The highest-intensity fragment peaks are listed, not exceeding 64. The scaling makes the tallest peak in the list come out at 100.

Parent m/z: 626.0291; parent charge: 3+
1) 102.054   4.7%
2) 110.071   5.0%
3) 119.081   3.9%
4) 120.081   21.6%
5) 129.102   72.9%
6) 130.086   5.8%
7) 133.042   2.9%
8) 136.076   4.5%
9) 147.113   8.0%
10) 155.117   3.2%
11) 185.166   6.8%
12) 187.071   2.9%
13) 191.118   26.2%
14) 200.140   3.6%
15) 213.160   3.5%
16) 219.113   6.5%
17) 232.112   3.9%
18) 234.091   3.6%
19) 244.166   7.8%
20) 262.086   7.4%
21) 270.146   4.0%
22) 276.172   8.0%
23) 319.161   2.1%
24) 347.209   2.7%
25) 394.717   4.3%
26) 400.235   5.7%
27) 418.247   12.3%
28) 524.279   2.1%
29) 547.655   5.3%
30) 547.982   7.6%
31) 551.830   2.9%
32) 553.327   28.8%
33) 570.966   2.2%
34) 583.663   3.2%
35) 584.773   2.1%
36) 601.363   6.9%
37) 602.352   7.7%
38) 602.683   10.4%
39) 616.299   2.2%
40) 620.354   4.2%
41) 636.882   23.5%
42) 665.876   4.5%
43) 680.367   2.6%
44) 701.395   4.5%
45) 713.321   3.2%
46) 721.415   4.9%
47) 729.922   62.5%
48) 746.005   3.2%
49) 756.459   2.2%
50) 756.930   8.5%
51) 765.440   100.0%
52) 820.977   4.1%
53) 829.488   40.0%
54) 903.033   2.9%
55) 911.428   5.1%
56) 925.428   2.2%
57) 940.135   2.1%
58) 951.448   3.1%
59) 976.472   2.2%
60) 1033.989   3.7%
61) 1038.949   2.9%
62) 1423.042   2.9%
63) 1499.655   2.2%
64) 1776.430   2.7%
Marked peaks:
* 147.113 = y1 +K
* 244.166 = y2 +P
* 551.830 = y9^2+
* 601.363 = y10^2+ +V
* 636.882 = y11^2+ +A
* 729.922 = y12^2+ +W
* 765.440 = y13^2+ +A
* 829.488 = y14^2+ +K
* 553.327 = y14^3+
* 602.352 = y15^3+ +F
* 219.113 = b2 +AF
* 347.209 = b3 +K
* 418.247 = b4 +A
* 129.102 = y1-H2O
* 130.086 = y1-NH3
* 721.415 = y12-NH3^2+
* 756.930 = y13-NH3^2+
* 820.977 = y14-NH3^2+
* 400.235 = b4-H2O
* 191.118 = a2
* 620.354 = precursor-NH3^3+
* 200.140 = int(KA)
* 276.172 = int(FK)
* 120.081 = immonium F
* 602.683 = y15^3+ 13C
Call: AFKAWAVARLSQRFPK
Estimated probability: 0.99
PTMs: none | Formula: C89H138N26O19 | Calculated monoisotopic mass: 1875.0632 Da | Share of listed intensity explained: 78% | Bonds covered: 9 of 15 | Protein's organism: Homo sapiens | Observed mass: 1875.065 Da

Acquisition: Derived from Homo sapiens. Proteins were digested with trypsin. For these spectra the fragmentation method was HCD.